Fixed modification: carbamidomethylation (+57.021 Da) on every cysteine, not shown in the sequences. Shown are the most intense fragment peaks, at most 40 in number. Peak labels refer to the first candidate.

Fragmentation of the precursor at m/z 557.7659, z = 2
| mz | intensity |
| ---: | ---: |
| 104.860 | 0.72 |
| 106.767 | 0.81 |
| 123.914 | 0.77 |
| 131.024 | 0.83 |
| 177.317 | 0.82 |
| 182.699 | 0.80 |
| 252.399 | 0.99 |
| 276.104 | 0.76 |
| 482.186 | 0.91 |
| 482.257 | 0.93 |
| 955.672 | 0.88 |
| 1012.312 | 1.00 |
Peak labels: {"y3": 482.186}
Possible peptides:
* GQYKRM(+15.99)CR [tentative, 60%]
* another sequence or form [tentative, 40%]
Precursor neutral mass: 1113.517 Da

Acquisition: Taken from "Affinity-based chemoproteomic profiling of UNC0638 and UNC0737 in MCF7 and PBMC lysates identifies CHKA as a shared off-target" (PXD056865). Sample from Homo sapiens. Recorded for this sample: strain: peripheral blood mononuclear cells; material: whole cell lysate; extract: affinity pull-down on immobilised UNC0965 (biotinylated UNC0638). The proteins were cleaved with trypsin. Measurements were performed with Q Exactive as the instrument. Multiply charged fragments may be listed at their singly charged m/z, since the data were charge-deconvoluted.